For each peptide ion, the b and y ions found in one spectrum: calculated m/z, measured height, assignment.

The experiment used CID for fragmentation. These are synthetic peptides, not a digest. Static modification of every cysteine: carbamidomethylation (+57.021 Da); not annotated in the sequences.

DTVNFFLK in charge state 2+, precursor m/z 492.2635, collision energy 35
147.113 81 y1
217.082 338 b2
260.197 108 y2
316.150 67 b3
334.692 13 y5^2
384.226 108 y6^2
407.265 243 y3
430.193 108 b4
434.750 54 y7^2
554.334 189 y4
577.262 67 b5
668.377 904 y5
724.330 81 b6
767.445 999 y6
837.414 189 b7

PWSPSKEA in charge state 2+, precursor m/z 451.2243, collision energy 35
219.098 47 y2
284.139 827 b2
342.179 47 b6^2
347.193 62 y3
371.171 250 b3
402.698 47 y7^2
406.701 780 b7^2
434.225 328 y4
531.277 343 y5
555.256 94 b5
618.309 999 y6
683.351 250 b6
804.389 109 y7
812.394 62 b7

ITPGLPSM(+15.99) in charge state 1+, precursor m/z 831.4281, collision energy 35
350.138 210 y3
463.222 10 y4
482.297 20 b5
579.350 20 b6
617.296 999 y6
718.344 10 y7

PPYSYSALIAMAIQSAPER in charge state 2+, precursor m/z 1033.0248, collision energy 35
358.176 90 b3
401.214 110 y3
445.208 110 b4
472.251 70 y4
537.274 10 y10^2
559.283 130 y5
608.271 80 b5
650.358 30 y12^2
685.877 10 y13^2
687.342 280 y6
695.304 90 b6
766.341 160 b7
800.426 250 y7
854.440 30 y16^2
871.463 390 y8
879.425 360 b8
935.972 10 y17^2
984.498 80 y18^2
992.509 340 b9
1002.504 500 y9
1063.546 160 b10
1073.541 999 y10
1186.625 699 y11
1194.586 100 b11
1265.623 110 b12
1299.709 350 y12
1370.746 250 y13
1378.708 70 b13
1457.778 340 y14
1506.766 60 b14
1593.798 30 b15
1620.841 100 y15
1664.835 30 b16
1707.873 90 y16
1870.937 30 y17
1890.931 20 b18

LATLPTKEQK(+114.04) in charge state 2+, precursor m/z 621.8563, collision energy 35
261.156 70 y1
286.176 110 b3
389.214 20 y2
399.260 80 b4
422.730 200 y6^2
479.272 60 y7^2
491.782 10 b9^2
496.313 20 b5
518.257 10 y3
529.796 130 y8^2
565.314 310 y9^2
597.361 30 b6
646.352 20 y4
725.456 10 b7
747.400 30 y5
844.452 999 y6
854.498 40 b8
957.536 40 y7
982.557 120 b9
1058.584 20 y8

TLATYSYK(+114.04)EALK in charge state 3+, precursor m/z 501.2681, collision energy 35
215.139 80 b2
433.243 30 y6^2
460.277 20 y4
476.759 20 y7^2
558.290 30 y8^2
608.814 30 y9^2
637.319 10 b6
644.333 999 y10^2
700.875 30 y11^2
702.414 20 y5
952.510 10 y7

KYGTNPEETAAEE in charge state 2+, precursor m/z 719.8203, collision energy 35
277.103 141 y2
292.166 30 b2
348.140 121 y3
349.187 20 b3
419.177 81 y4
450.235 101 b4
520.225 172 y5
546.254 101 b10^2
564.278 363 b5
581.772 353 b11^2
646.294 999 b12^2
649.268 101 y6
661.330 40 b6
778.310 20 y7
790.373 121 b7
875.363 535 y8
919.416 343 b8
989.406 81 y9
1020.463 272 b9
1090.453 10 y10
1091.500 535 b10
1147.475 81 y11
1162.537 959 b11
1291.580 161 b12